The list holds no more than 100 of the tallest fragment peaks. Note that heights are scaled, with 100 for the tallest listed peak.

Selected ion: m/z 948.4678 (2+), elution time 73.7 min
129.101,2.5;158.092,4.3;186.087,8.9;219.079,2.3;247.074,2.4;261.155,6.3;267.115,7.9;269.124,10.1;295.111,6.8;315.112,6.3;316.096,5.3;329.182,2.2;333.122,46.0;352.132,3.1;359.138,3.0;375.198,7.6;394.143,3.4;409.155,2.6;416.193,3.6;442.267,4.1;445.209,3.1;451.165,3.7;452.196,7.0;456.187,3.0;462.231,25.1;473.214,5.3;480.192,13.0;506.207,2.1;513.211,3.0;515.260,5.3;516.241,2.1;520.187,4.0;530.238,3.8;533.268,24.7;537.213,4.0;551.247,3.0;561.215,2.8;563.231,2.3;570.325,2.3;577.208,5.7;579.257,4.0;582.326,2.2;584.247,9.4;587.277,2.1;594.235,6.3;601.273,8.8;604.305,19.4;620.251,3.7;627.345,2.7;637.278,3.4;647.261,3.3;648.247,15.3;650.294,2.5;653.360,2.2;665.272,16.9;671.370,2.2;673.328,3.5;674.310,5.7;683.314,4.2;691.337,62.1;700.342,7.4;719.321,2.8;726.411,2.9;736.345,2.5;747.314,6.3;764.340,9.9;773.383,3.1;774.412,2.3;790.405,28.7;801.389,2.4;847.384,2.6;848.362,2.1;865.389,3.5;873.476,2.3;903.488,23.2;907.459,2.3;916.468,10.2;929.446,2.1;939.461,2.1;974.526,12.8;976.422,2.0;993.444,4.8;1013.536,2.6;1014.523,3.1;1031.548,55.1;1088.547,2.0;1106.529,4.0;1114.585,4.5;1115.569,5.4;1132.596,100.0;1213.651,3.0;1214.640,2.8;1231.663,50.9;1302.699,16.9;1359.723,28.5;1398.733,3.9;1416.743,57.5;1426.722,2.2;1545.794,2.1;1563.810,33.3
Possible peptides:
1. NAM(+15.99)FGGAVTGALVSAASNNK - 0.99
Formula: C79H130N24O28S | Monoisotopic mass: 1894.9207 Da | Mass error: +0.2 ppm | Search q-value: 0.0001 | From protein: Outer envelope pore protein 16, chloroplastic (OEP16, Q41050) | Residues: 102-121 | Species: Pisum sativum | Stretches of unproven order: N1-A2, N19-K20
Interpreted peaks: 129.101 y(1)-H2O | 158.092 a(2) | 186.087 b(2) | 219.079 int(AM(+15.99)) | 261.155 y(2) | 267.115 int(M(+15.99)F-CO) | 269.124 b(3)-CH4SO | 295.111 int(M(+15.99)F) | 315.112 b(3)-H2O | 316.096 b(3)-NH3 | 329.182 int(GAVT) | 333.122 b(3) | 352.132 int(M(+15.99)FG) | 375.198 y(3) | 409.155 int(M(+15.99)FGG) | 416.193 b(4)-CH4SO | 445.209 y(4)-NH3 | 452.196 a(4) | 462.231 y(4) | 473.214 b(5)-CH4SO | 480.192 b(4) | 515.260 y(5)-H2O | 516.241 y(5)-NH3 | 520.187 b(5)-NH3 | 530.238 b(6)-CH4SO | 533.268 y(5) | 537.213 b(5) | 577.208 b(6)-NH3 | 587.277 y(6)-NH3 | 594.235 b(6) | 601.273 b(7)-CH4SO | 604.305 y(6) | 637.278 a(7) | 647.261 b(7)-H2O | 648.247 b(7)-NH3 | 665.272 b(7) | 673.328 y(7)-H2O | 674.310 y(7)-NH3 | 691.337 y(7) | 700.342 b(8)-CH4SO | 736.345 a(8) | 747.314 b(8)-NH3 | 764.340 b(8) | 773.383 y(8)-NH3 | 790.405 y(8) | 801.389 b(9)-CH4SO | 847.384 b(9)-H2O | 848.362 b(9)-NH3 | 865.389 b(9) | 903.488 y(9) | 916.468 precursor-CH4SO^2 | 929.446 b(11)-CH4SO | 939.461 precursor-H2O^2 | 974.526 y(10) | 976.422 b(11)-NH3 | 993.444 b(11) | 1013.536 y(11)-H2O | 1014.523 y(11)-NH3 | 1031.548 y(11) | 1106.529 b(12) | 1114.585 y(12)-H2O | 1115.569 y(12)-NH3 | 1132.596 y(12) | 1213.651 y(13)-H2O | 1214.640 y(13)-NH3 | 1231.663 y(13) | 1302.699 y(14) | 1359.723 y(15) | 1398.733 y(16)-H2O | 1416.743 y(16) | 1545.794 y(17)-H2O | 1563.810 y(17)

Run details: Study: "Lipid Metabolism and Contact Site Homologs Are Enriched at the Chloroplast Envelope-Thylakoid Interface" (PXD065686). The origin of the sample is Lathyrus oleraceus. The study asks how lipids move from the chloroplast envelope to the thylakoid membrane, testing for direct membrane contacts. Pea chloroplast membranes were split into inner envelope and thylakoid fractions and then separated on continuous sucrose gradients. Serial gradient fractions were profiled by proteomics to find proteins enriched in an intermediate-density membrane population. Recorded for this sample: material: chloroplast membrane fraction; extract: sucrose gradient membrane fraction, in-gel tryptic digest. Proteins were proteolysed with trypsin. Instrument of acquisition: Orbitrap Eclipse.